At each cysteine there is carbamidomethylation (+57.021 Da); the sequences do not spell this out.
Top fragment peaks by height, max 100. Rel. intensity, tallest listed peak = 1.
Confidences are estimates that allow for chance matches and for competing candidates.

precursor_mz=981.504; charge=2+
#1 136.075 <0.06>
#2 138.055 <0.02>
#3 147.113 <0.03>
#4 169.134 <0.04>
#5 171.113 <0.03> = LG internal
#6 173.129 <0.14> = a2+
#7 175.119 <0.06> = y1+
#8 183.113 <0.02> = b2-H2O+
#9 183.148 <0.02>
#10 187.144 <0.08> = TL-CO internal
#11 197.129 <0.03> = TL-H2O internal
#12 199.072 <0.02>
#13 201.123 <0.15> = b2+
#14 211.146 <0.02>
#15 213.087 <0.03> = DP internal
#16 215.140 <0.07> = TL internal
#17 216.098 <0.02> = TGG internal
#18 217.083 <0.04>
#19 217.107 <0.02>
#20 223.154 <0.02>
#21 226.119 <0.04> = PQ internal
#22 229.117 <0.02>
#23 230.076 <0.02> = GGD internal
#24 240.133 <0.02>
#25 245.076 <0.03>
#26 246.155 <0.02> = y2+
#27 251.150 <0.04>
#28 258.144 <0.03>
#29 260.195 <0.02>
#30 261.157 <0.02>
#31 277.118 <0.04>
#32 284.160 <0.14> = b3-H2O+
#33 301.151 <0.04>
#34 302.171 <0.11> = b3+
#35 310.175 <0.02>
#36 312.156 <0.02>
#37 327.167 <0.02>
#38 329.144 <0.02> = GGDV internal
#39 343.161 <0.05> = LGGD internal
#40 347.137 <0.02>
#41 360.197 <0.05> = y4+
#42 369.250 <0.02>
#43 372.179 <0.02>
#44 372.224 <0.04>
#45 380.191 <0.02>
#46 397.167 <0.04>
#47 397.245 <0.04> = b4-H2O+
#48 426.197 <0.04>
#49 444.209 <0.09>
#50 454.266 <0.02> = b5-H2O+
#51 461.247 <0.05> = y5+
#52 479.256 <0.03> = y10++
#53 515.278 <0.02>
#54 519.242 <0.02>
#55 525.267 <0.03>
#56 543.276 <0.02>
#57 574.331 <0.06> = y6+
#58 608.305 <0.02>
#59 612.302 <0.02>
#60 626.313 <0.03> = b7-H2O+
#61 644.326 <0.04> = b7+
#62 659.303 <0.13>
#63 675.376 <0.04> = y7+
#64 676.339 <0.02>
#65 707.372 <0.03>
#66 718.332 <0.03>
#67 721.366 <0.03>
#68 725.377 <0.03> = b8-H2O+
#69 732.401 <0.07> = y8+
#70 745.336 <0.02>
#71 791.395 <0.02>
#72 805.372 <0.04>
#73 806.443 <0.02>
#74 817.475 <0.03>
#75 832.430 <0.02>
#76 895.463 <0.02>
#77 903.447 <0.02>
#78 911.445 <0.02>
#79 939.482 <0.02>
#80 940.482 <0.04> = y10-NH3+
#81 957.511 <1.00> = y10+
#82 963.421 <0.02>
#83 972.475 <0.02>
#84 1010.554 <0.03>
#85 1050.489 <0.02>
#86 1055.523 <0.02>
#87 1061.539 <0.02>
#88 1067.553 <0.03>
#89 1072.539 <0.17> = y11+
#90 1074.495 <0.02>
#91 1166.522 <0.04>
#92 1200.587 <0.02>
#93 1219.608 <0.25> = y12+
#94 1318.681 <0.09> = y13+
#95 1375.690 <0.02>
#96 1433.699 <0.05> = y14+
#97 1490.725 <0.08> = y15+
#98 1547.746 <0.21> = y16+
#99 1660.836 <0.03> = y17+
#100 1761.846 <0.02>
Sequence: TVTLGGDVFDPQGTLTGGAR
Assignment confidence: secure, 99%
Other possibilities: none in contention
Formula: C84H136N24O30
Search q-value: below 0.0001
Protein match: Structural maintenance of chromosomes protein (smc2, B8A5K9)
Protein positions: 649-668
Measured neutral mass: 1960.993 Da
Order taken from the database: T1-V2, P11-Q12

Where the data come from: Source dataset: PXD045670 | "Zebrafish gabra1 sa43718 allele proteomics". The biological material was derived from Danio rerio. Proteomics of whole brain homogenates from zebrafish larvae carrying the gabra1 sa43718 nonsense allele compared with wildtype siblings. Pools of nine brains per genotype with two biological replicates were analysed to find proteins with abnormal expression after loss of gabra1 function. Conditions of this sample: material: whole brain homogenate. Proteins were cut into peptides with trypsin. Instrument for these spectra: Q Exactive.